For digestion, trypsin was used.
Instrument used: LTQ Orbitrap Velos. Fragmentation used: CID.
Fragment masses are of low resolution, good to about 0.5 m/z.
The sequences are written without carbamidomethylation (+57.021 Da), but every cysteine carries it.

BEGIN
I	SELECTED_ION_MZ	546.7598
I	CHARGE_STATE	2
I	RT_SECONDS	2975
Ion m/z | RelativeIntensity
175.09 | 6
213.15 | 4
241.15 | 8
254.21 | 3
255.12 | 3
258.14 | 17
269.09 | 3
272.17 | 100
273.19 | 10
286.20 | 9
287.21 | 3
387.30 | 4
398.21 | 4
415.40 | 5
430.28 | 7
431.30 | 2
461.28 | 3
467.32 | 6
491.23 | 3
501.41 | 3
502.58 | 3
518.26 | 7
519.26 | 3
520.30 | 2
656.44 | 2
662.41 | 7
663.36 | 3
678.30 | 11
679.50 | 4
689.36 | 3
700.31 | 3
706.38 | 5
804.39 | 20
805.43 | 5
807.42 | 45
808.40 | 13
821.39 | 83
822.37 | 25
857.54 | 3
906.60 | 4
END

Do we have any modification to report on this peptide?
None to report.

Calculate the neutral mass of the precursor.
Neutral mass = 2 × (m/z − 1.00728) = 1091.505 Da.

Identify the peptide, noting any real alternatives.
WVEQYDPR
Confidence: high, 99%

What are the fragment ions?
175.09 → y_1
254.21 → y_2-H2O
255.12 → y_2-NH3
258.14 → a_2
272.17 → y_2
286.20 → b_2
415.40 → b_3
678.30 → y_5
689.36 → b_5-NH3
706.38 → b_5
804.39 → b_6-NH3
805.43 → b_6-NH3 M+1
807.42 → y_6
808.40 → y_6 M+1
821.39 → b_6
822.37 → b_6 M+1
906.60 → y_7

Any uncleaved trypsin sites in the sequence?
No site was missed.

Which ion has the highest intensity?
That's y_2 at m/z 272.17, in other words the last 2 residues (PR), charge 1+.

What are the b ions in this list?
b2, b3, b5 and b6.

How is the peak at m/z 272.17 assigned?
The peak at m/z 272.17 comes from y_2, that is, the last 2 residues (PR), charge 1+.